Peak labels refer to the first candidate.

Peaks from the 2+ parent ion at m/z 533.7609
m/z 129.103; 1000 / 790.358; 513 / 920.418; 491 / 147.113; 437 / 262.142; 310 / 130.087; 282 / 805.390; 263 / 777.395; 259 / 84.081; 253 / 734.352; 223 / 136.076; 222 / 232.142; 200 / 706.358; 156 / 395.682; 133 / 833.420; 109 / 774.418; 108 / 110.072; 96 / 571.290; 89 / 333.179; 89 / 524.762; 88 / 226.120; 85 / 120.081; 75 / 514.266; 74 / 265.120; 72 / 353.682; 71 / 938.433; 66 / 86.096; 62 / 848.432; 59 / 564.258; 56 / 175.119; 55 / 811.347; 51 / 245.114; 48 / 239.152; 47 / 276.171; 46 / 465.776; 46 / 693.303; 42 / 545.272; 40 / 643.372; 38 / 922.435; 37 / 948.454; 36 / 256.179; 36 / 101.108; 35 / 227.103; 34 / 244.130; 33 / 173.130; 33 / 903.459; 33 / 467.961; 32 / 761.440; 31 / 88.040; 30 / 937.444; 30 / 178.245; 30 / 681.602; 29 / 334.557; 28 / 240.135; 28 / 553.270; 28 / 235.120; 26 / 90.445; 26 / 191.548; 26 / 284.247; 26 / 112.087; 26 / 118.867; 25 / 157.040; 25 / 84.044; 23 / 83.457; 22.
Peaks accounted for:
  147.113 y1
  262.142 y2
  333.179 y3
  553.270 y5
  811.347 y7
  256.179 b2
  514.266 b4
  571.290 b5
  734.352 b6
  805.390 b7
  920.418 b8
  129.103 y1-H2O
  130.087 y1-NH3
  244.130 y2-H2O
  245.114 y2-NH3
  239.152 b2-NH3
  706.358 a6
  777.395 a7
  524.762 precursor-H2O 2+
  84.044 imm E-H2O
  84.081 imm K-NH3
  88.040 imm D
  101.108 imm K
  112.087 imm R-NH3
  136.076 imm Y
Leading candidate: VREEGYADK
How sure: almost certain, 99%
Mods: none
Chemical formula: C45H71N13O17
Calculated mass: 1065.5091 Da
Precursor error: -1.7 ppm
Intensity explained: 65%
Bond coverage: 6 of 8
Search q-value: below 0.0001

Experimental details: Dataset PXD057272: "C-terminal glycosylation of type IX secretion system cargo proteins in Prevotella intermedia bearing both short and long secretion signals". Organism of origin: Prevotella intermedia ATCC 25611 = DSM 20706. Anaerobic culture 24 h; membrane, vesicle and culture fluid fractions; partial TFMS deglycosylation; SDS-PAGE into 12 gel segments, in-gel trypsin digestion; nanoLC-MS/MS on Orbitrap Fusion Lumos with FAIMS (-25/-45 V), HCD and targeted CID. Recorded for this sample: strain: ATCC 25611; medium: brain-heart infusion and tryptic soy broth with hemin, vitamin K and cysteine; time: 24 h growth. Proteolysis was carried out with trypsin. The mass spectrometer was Orbitrap Fusion Lumos.